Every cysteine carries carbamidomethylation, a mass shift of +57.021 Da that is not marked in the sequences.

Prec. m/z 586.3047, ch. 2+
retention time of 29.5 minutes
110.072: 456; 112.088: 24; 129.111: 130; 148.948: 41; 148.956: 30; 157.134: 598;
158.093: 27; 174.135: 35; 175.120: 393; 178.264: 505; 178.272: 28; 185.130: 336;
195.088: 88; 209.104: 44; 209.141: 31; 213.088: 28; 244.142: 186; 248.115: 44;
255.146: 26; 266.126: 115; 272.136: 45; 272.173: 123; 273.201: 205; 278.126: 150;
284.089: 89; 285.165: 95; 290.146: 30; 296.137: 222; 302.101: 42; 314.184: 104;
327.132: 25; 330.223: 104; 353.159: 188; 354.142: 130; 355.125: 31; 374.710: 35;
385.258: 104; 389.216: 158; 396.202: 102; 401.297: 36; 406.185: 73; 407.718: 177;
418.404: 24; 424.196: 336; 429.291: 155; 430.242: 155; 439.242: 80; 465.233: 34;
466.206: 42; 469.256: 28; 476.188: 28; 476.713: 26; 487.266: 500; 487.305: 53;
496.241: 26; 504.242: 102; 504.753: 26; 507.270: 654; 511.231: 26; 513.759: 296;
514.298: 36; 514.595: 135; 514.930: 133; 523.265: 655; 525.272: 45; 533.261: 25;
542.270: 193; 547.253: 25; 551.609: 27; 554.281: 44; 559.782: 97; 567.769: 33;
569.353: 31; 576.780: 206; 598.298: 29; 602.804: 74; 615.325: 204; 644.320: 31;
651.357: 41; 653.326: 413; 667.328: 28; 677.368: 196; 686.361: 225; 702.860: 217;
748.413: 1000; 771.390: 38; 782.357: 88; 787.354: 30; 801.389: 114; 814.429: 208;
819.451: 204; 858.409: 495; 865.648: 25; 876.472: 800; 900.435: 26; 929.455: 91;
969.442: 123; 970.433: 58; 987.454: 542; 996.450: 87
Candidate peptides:
* SAHGAPHELPR	firm
Mods: none | Chemical formula: C50H78N18O15 | Backbone bonds with an ion: 9 of 10 | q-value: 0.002 | Protein: D-alanine--D-alanine ligase (ddlA, Q2K7E5) | Protein positions: 86-96 | Cleavage: one end was not made by the enzyme
Identified fragments: {"Imm-H": 110.072, "Imm-R-NH3": 112.088, "y(1)-NH3": 158.093, "y(1)": 175.120, "y(2)-NH3": 255.146, "AHG internal": 266.126, "y(2)": 272.173, "b(3)-H2O": 278.126, "b(3)": 296.137, "b(4)": 353.159, "y(6)++": 374.710, "y(3)": 385.258, "a(5)": 396.202, "b(5)-H2O": 406.185, "b(5)": 424.196, "y(9)++": 507.270, "y(4)": 514.298, "y(5)": 651.357, "y(6)": 748.413, "b(8)": 787.354, "y(7)": 819.451, "y(8)": 876.472, "b(9)": 900.435}

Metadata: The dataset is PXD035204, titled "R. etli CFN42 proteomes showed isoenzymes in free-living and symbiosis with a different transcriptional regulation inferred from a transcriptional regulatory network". The origin of the sample is Rhizobium etli CFN 42. Recorded for this sample: strain: CFN42; material: bacteroids from root nodules; setting: symbiosis with Phaseolus vulgaris; time: 18 days post-inoculation. The peptides result from digestion with trypsin. Spectra were acquired by HCD fragmentation; the instrument was LTQ.